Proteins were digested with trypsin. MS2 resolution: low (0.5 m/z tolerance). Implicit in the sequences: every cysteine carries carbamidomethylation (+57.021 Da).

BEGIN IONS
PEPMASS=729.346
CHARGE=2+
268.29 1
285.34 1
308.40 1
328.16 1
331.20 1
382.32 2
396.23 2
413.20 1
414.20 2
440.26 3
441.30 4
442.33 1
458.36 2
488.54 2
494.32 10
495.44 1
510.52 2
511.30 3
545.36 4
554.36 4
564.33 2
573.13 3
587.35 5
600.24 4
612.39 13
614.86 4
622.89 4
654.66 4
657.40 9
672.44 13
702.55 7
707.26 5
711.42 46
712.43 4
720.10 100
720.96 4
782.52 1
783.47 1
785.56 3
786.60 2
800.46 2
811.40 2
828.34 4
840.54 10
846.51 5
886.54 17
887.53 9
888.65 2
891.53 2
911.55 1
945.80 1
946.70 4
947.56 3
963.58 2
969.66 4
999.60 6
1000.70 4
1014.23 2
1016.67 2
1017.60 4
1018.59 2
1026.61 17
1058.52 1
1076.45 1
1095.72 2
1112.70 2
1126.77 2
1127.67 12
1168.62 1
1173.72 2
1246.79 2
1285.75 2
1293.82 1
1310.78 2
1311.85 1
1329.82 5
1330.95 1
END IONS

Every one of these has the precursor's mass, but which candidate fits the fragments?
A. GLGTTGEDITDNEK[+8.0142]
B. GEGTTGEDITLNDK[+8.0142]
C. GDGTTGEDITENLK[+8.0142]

C = GDGTTGEDITENLK[+8.0142].

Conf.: 0.99
Ion assignments: 494.32 = y4-17 | 495.44 = y4-17 13C | 511.30 = y4 | 564.33 = y10(2+) | 600.24 = b7-18 | 612.39 = y5 | 614.86 = y11(2+) | 720.10 = precursor-18(2+) | 828.34 = b9-18 | 840.54 = y7 | 846.51 = b9 | 969.66 = y8 | 1026.61 = y9 | 1127.67 = y10